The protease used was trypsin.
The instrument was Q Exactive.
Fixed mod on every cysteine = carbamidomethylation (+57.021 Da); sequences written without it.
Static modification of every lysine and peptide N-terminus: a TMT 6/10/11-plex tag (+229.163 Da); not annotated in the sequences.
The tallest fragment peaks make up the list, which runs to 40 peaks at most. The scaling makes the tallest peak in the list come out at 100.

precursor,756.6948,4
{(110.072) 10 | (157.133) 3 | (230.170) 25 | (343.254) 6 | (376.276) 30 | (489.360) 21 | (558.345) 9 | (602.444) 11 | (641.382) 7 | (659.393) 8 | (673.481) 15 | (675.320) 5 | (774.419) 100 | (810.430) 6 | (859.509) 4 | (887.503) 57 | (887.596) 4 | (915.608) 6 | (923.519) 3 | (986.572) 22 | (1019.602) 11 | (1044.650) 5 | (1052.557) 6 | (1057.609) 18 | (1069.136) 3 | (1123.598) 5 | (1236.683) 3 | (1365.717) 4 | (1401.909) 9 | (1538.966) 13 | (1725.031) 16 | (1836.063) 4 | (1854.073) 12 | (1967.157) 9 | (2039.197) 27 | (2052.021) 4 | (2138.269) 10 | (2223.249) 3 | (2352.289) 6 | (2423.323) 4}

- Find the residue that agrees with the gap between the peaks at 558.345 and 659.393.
  Between the peaks lies a gap of 101.048, matching threonine (T), for which the residue mass is 101.048.

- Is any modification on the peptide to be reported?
  None to report.

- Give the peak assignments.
  y1 +K at 376.276; y2 +I at 489.360; y3 +L at 602.444; y4 +A at 673.481; y6 +LE at 915.608; y7 +E at 1044.650; y8 +K at 1401.909; y9 +H at 1538.966; y11 +GE at 1725.031; y12 +E at 1854.073; y13 +L at 1967.157; y14++ +A at 1019.602; y15++ +V at 1069.136; b1 +L at 343.254; b3 +TN at 558.345; b4 +T at 659.393; b5 +D at 774.419; b6 +I at 887.503; b7 +V at 986.572; b8 +A at 1057.609; y12-H2O at 1836.063; b4-H2O at 641.382; a6 at 859.509; H immonium at 110.072; whole tag at 230.170

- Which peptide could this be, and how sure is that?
  LTNTDIVALEGEHKELEALIK [99%]

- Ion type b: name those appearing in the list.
  b1, b3, b4, b5, b6, b7 and b8.

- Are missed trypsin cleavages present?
  The number of missed sites is 1: after K14.

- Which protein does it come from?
  DNA topoisomerase 4 subunit A (parC, P0C1U9), residues 428 to 448 (not unique: other genes encoding it, 3).

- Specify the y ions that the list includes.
  y1, y2, y3, y4, y6, y7, y8, y9, y11, y12, y13, y14 and y15.